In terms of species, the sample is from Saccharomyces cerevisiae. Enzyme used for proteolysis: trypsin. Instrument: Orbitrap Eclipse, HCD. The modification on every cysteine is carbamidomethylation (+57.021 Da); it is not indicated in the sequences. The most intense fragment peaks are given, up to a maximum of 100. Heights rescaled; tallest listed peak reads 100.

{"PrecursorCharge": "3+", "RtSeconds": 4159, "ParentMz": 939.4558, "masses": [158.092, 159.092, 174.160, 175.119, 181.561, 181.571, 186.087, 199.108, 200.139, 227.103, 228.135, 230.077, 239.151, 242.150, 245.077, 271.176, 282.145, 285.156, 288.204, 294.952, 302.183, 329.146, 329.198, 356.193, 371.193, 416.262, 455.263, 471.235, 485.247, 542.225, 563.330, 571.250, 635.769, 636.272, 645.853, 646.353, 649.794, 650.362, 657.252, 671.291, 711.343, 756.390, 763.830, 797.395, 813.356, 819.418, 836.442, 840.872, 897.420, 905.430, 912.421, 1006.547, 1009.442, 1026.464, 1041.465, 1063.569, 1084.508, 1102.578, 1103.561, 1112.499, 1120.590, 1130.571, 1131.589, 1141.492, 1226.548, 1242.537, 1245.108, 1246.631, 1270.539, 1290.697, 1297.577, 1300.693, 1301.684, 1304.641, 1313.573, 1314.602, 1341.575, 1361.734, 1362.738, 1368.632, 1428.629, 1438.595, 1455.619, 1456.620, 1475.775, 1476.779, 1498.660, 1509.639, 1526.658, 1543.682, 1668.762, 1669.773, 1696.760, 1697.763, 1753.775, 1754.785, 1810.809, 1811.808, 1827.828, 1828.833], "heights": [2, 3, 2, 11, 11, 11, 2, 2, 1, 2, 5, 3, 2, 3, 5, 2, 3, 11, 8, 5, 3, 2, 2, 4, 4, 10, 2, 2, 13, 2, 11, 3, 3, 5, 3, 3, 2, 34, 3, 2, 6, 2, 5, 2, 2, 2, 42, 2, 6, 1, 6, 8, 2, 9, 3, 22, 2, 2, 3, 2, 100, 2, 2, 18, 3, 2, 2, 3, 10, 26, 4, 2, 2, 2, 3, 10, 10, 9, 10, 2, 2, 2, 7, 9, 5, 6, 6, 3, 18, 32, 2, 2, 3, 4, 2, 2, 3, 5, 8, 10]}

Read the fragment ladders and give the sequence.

The precursor ion (m/z 939.4558, charge 3+) has a neutral mass of 2815.346 Da.

y ladder (C-terminus first), start = water + proton (19.018):
y1 175.119: +156.101 = R
y2 288.204: +113.085 = L/I
y3 416.262: +128.058 = Q
y4 563.330: +147.068 = F
y5 650.362: +87.032 = S
y6 836.442: +186.080 = W
y 1006.547: +170.105 = a gap (could be A + V, or G + L/I, in either order)
y 1063.569: +57.022 = G
y 1120.590: +57.021 = G
y 1290.697: +170.107 = a gap (could be A + V, or G + L/I, in either order)
y 1361.734: +71.037 = A
y 1475.775: +114.041 = N
From the final y ion to the whole peptide (MH+): 1340.58 = a stretch that the mass alone does not identify

b series (read from the N-terminus; start 1.007, a proton):
b2 230.077: +229.070 = a gap (could be D + N, in either order)
b3 329.146: +99.069 = V
b4 485.247: +156.101 = R
b6 711.343: +226.096 = a gap (could be E + P, in either order)
b7 897.420: +186.077 = W
b8 1026.464: +129.044 = E
b9 1141.492: +115.028 = D
b10 1270.539: +129.047 = E
b11 1341.575: +71.036 = A
b12 1455.619: +114.044 = N
b13 1526.658: +71.039 = A
b 1696.760: +170.102 = a gap (could be A + V, or G + L/I, in either order)
b 1753.775: +57.015 = G
b 1810.809: +57.034 = G

These singly charged ions give only part of the sequence: [229.070 Da]VR[226.096 Da]WEDEANA[170.102 Da]GG[170.105 Da]WSFQLR. Leu and Ile weigh the same, so both are written L.

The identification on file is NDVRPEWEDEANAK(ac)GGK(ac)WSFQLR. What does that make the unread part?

ND accounts for the 229.070 gap (calc. 229.070).
PE accounts for the 226.096 gap (calc. 226.095).
K(ac) accounts for the 170.102 gap (calc. 170.106).
K(ac) accounts for the 170.105 gap (calc. 170.106).
Peptide mass: 2815.331 Da (calculated).

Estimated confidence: probable
What each peak is: 158.092 y1-NH3, 159.092 W immonium, 175.119 y1, 186.087 internal-AN, 199.108 internal-PE-CO, 200.139 internal-K(ac)G-CO, 227.103 internal-PE, 228.135 internal-K(ac)G, 230.077 b2, 242.150 internal-AK(ac), 245.077 internal-ED, 271.176 y2-NH3, 285.156 internal-K(ac)GG, 288.204 y2, 329.146 b3, 356.193 internal-NAK(ac), 416.262 y3, 455.263 internal-K(ac)GGK(ac), 471.235 internal-GGK(ac)W, 485.247 b4, 542.225 internal-PEWE, 563.330 y4, 571.250 b9++, 635.769 b10++, 645.853 y10++, 646.353 y10++ 13C, 650.362 y5, 657.252 internal-PEWED, 671.291 b11++, 711.343 b6, 763.830 b13++, 819.418 y6-NH3, 836.442 y6, 897.420 b7, 1006.547 y7, 1009.442 b8-NH3, 1026.464 b8, 1063.569 y8, 1102.578 y9-H2O, 1103.561 y9-NH3, 1120.590 y9, 1141.492 b9, 1242.537 a10, 1270.539 b10, 1290.697 y10, 1313.573 a11, 1341.575 b11, 1361.734 y11, 1362.738 y11 13C, 1438.595 b12-NH3, 1455.619 b12, 1456.620 b12 13C, 1475.775 y12, 1476.779 y12 13C, 1498.660 a13, 1509.639 b13-NH3, 1526.658 b13, 1668.762 a14, 1669.773 a14 13C, 1696.760 b14, 1697.763 b14 13C, 1753.775 b15, 1754.785 b15 13C, 1810.809 b16, 1811.808 b16 13C